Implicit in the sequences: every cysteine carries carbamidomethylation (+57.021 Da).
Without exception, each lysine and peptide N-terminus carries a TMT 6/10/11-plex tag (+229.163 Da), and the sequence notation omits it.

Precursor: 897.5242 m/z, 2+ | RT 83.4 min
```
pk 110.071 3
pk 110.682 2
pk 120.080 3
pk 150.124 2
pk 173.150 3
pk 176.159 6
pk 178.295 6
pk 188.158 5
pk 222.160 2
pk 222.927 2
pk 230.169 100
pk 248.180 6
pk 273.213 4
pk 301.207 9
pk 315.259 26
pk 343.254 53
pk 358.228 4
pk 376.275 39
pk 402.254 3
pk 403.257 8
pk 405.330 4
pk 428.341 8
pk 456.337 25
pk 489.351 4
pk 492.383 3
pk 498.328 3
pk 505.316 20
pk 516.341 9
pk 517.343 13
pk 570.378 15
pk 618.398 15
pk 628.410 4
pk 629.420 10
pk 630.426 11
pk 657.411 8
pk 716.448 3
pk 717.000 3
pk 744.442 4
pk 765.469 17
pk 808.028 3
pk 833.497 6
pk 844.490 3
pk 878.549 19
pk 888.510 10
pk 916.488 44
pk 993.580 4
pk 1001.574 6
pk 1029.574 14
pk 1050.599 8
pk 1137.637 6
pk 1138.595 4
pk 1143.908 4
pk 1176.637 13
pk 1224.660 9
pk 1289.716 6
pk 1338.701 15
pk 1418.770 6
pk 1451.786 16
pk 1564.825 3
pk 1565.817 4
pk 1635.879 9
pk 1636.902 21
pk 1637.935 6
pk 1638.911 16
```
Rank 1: LINSSGDIFLEK, confident, 99%
Theoretical neutral mass: 1793.0340 Da | Backbone bonds with an ion: 11 of 11 | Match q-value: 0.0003 | Observed mass: 1793.034 Da | Order not fixed by the main ion series: none
Matched peaks:
y1: 376.28
y2: 505.32
y3: 618.40
y4: 765.47
y5: 878.55
y6: 993.58
y7: 1050.60
y8: 1137.64
y9: 1224.66
y10: 1338.70
y11: 1451.79
b1: 343.25
b2: 456.34
b3: 570.38
b4: 657.41
b5: 744.44
b7: 916.49
b8: 1029.57
b9: 1176.64
b10: 1289.72
b11: 1418.77
a1: 315.26
a2: 428.34
a4: 629.42
a5: 716.45
a8: 1001.57
precursor-H2O++: 888.51
imm F: 120.08
tag ion: 230.17

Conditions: Organisms in this study: Homo sapiens and Mus musculus. Sample details: method: TMT isobaric labelling, high pH reversed-phase fractionation, nanoLC-MS/MS DDA; fraction: fraction 3. The protein sample was treated with trypsin for digestion. Fragmentation: HCD.